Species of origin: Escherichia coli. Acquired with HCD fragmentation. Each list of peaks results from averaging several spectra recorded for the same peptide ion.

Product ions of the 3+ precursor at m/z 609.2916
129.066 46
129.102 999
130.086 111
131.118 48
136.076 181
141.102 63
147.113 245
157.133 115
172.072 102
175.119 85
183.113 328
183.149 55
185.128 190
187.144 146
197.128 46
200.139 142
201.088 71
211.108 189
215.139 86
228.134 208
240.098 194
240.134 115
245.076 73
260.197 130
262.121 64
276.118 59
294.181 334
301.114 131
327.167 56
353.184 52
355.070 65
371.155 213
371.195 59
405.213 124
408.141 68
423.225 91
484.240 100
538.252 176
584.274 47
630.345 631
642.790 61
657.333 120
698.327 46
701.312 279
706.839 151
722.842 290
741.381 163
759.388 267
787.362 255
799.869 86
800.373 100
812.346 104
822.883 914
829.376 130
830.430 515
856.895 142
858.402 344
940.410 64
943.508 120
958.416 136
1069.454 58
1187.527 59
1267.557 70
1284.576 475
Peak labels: y1 +K at 147.113; y2 +F at 294.181; y3 +E at 423.225; y4 +D at 538.252; y5 +Y at 701.312; y6 +Q at 829.376; y7 +E at 958.416; y9 +TQ at 1187.527; y10 +P at 1284.576; y10²⁺ at 642.790; y11²⁺ +K at 706.839; y13²⁺ +GE at 799.869; y14²⁺ +N at 856.895; b2 +LN at 228.134; y1-H2O at 129.102; y1-NH3 at 130.086; y3-H2O at 405.213; y6-NH3 at 812.346; y7-H2O at 940.410; y8-NH3 at 1069.454; y10-NH3 at 1267.557; y11-NH3²⁺ at 698.327; b2-NH3 at 211.108; a2 at 200.139; NGE internal at 301.114; PTQ internal at 327.167; YDE internal at 408.141; PTQEQ internal at 584.274; Imm-Y at 136.076; y13²⁺ isotope at 800.373
Best match: LNGEKPTQEQYDEFK
ID confidence: firm, 99%
Monoisotopic mass: 1824.8530 Da; Intensity explained: 45%; Protein match: Citrate synthase (gltA, P0ABH7); Location: 91-105; Order not shown by the fragments: G3-E4, T7-Q8